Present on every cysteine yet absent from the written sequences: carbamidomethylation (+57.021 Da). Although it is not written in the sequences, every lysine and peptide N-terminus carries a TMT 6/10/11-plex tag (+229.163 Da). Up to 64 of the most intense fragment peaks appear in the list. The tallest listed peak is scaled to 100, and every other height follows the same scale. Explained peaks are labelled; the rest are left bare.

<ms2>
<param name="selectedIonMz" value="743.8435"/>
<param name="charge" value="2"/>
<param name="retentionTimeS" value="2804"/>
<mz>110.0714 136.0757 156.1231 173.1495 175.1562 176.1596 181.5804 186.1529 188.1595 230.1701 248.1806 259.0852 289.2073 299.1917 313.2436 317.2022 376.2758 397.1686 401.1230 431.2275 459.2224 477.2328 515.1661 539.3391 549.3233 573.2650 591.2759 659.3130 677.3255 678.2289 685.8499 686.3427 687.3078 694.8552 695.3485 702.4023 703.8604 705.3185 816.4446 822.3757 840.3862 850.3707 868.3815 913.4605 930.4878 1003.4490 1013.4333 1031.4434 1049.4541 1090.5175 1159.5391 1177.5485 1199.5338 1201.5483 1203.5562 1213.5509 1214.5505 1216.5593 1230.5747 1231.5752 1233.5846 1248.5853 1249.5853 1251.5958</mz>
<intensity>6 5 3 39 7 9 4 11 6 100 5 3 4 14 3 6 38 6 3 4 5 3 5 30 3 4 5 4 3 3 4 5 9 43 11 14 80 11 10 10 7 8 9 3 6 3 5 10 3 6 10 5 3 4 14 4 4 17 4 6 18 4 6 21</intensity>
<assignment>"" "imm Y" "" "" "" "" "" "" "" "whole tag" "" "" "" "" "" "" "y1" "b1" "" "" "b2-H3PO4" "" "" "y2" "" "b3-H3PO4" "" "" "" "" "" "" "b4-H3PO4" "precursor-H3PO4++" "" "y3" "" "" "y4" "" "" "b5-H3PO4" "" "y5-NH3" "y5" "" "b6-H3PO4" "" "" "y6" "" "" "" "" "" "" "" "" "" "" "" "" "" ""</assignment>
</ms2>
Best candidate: S[Phospho]CNNYYK
Chance of being right: 99%
Elemental formula: C56[13C]8H98N13[15N]2O21PS
Explained intensity: 41%
Bond coverage: 6 of 6
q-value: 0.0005
Observed mass: 1485.672 Da
Residues whose order the peaks leave open: none

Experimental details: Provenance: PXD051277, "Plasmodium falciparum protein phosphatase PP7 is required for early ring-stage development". The sample is from Plasmodium falciparum 3D7. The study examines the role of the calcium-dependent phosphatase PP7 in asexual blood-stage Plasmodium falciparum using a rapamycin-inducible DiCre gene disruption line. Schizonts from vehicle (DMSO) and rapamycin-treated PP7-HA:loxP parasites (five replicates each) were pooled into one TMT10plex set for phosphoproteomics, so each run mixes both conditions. Conditions of this sample: strain: 3D7 DiCre PP7-HA:loxP; material: schizonts (saponin-lysed parasite pellet); medium: RPMI 1640 with Albumax II in human erythrocytes; extract: SMOAC phosphopeptide enrichment, basic reversed-phase fractionation; tmt channels: vehicle (DMSO) vs rapamycin-induced PP7 disruption, 5 each; fraction: fraction 4. Peptides were generated by digestion with trypsin. Acquisition details: instrument Orbitrap Eclipse, fragmentation HCD.